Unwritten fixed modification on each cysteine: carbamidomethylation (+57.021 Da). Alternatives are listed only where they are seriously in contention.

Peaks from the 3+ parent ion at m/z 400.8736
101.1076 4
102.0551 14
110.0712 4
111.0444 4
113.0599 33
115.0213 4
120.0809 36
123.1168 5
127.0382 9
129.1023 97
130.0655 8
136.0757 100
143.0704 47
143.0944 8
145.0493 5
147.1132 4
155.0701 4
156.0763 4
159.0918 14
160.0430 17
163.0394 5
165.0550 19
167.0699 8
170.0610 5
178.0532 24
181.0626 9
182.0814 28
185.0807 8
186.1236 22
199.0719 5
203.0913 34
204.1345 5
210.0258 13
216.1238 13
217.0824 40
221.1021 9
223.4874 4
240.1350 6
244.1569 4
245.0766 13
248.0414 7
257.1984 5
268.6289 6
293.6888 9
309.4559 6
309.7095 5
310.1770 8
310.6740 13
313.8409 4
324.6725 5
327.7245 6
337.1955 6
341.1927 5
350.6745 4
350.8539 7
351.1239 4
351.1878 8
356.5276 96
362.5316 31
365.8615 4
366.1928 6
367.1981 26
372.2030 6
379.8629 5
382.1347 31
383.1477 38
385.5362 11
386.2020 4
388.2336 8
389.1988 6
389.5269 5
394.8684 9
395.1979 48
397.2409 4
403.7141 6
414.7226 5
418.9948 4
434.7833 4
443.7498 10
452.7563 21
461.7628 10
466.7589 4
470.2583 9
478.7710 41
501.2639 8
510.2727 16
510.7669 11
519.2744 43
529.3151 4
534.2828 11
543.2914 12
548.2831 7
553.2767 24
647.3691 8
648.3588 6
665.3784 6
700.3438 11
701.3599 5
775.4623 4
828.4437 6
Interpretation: DEKKFWGKY
Match confidence: 99%
Modified residues: none | Chemical formula: C58H81N13O15 | Calculated mass: 1199.5975 Da | Precursor mass error: +1.2 ppm | Share of listed intensity explained: 40% | Organism: Bos taurus | Order not shown by the fragments: none
Fragment matches: immonium K (101.11) | immonium E (102.06) | immonium F (120.08) | immonium Y (136.08) | immonium W (159.09) | y1 (182.08) | a2 (217.08) | b2 (245.08) | y4-NH3^2 (268.63) | y2 (310.18) | b5^2 (324.67) | y5^2 (350.67) | y8^3 (362.53) | y3 (367.20) | int. WGK (372.20) | precursor-H2O^3 (394.87) | precursor-NH3^3 (395.20) | y6^2 (414.72) | y7-NH3^2 (470.26) | y7^2 (478.77) | b4 (501.26) | b8^2 (510.27) | int. KFWG (519.27) | y8-H2O^2 (534.28) | y8^2 (543.29) | y4 (553.28) | y5 (700.34) | y6 (828.44)

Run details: This sample is of Homo sapiens origin. Human ileum-derived organoids with doxycycline-inducible NEUROG3 were differentiated into enteroendocrine cells to study prohormone processing. CRISPR-Cas9 knockouts of hormone-processing proteases (PCSK1, PCSK2, PCSK1/PCSK2, CPE, CPB1 and others) were compared with parental and wild-type sibling clones by peptidomics of intracellular lysates and stimulated secretomes, in technical triplicates. Sample details: genotype: CPE knockout. Digestion enzyme: none used. The data come from Orbitrap Exploris 480.